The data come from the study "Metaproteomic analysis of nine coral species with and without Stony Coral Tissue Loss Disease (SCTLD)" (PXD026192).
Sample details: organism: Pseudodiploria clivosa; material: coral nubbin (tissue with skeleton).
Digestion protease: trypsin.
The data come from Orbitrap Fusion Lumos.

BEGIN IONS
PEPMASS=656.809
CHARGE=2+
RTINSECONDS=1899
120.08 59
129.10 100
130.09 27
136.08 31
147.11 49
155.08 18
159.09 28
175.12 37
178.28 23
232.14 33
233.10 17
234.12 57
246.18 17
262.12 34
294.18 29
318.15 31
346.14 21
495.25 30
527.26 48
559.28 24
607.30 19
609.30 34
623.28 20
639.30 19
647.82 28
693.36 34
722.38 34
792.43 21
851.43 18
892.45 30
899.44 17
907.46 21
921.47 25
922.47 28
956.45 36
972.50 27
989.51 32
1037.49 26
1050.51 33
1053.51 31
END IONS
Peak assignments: {"y1": 175.12, "y5": 609.30, "y6": 722.38, "y2": 232.14, "immonium Y": 136.08, "y8": 922.47, "y9": 1037.49, "y7": 851.43}
Assignment: TSSDAEIYVDGR
Probability: 0.99
Molecular formula: C54H85N15O23
Calculated mass: 1311.5943 Da
Backbone bonds with an ion: 7 of 11
Observed mass: 1311.603 Da
Order not shown by the fragments: T1-S3, Y8-D10